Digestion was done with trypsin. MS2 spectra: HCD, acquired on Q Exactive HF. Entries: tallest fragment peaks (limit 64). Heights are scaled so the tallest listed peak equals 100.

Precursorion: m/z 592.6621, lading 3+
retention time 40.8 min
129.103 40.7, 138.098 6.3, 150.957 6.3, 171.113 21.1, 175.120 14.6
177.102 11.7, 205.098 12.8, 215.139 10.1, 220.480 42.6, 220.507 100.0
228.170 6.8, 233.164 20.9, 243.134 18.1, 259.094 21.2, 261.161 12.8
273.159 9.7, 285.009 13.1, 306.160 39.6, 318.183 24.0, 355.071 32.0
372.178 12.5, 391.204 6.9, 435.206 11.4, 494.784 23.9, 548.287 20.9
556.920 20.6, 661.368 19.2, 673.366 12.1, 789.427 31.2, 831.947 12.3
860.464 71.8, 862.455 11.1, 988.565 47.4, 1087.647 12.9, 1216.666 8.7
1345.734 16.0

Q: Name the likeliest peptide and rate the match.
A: IGFIEEVKAQILEMR
Match probability: 99%

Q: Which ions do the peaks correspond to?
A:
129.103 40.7 [unknown], 138.098 6.3 [unknown], 150.957 6.3 [unknown], 171.113 21.1 [b2+], 175.120 14.6 [y1+]
177.102 11.7 [int(GF-CO)], 205.098 12.8 [int(GF)], 215.139 10.1 [int(IE-CO)], 220.480 42.6 [unknown], 220.507 100.0 [unknown]
228.170 6.8 [int(VK)], 233.164 20.9 [int(FI-CO)], 243.134 18.1 [int(IE)], 259.094 21.2 [int(EE)], 261.161 12.8 [int(FI)]
273.159 9.7 [unknown], 285.009 13.1 [unknown], 306.160 39.6 [y2+], 318.183 24.0 [b3+], 355.071 32.0 [unknown]
372.178 12.5 [int(IEE)], 391.204 6.9 [unknown], 435.206 11.4 [y3+], 494.784 23.9 [y8++], 548.287 20.9 [y4+]
556.920 20.6 [unknown], 661.368 19.2 [y5+], 673.366 12.1 [y11++], 789.427 31.2 [y6+], 831.947 12.3 [y14++]
860.464 71.8 [y7+], 862.455 11.1 [unknown], 988.565 47.4 [y8+], 1087.647 12.9 [y9+], 1216.666 8.7 [y10+]
1345.734 16.0 [y11+]

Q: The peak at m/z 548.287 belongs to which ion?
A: The ion y4+ gives the peak at m/z 548.287; it corresponds to the last 4 residues (LEMR), charge 1+.

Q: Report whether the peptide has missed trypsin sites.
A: Yes, 1: after K8.

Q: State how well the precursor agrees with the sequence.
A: The calculated m/z comes out at 592.6623, for an error of -0.4 ppm.